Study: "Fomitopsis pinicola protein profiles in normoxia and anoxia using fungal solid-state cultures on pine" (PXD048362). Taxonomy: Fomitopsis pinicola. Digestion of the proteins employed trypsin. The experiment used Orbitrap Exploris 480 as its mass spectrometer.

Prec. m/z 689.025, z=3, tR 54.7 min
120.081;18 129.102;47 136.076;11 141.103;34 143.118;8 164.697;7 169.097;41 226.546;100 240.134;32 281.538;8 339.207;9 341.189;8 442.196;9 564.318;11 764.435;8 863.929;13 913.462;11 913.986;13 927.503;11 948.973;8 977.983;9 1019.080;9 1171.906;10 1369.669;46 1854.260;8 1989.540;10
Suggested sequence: APAVSAAKPDTEYSLFGGGVK
Reliability: good
PTMs: none | Calculated mass: 2064.0528 Da | Explained intensity: 60% | Bonds covered: 7 of 20 | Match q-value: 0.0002 | From protein: Activator of Hsp90 ATPase AHSA1-like N-terminal domain-containing protein (FOMPIDRAFT_1125222, S8E1A7) | Protein positions: 230-250 | Neutral mass: 2064.053 Da
Identified fragments: [(129.102, "y1-H2O"), (1369.669, "y13"), (169.097, "b2"), (141.103, "a2"), (240.134, "b3"), (120.081, "immonium F"), (863.929, "y17^2+"), (913.462, "y18^2+"), (136.076, "immonium Y"), (564.318, "y6"), (927.503, "y9"), (339.207, "b4"), (764.435, "y8"), (948.973, "y19^2+")]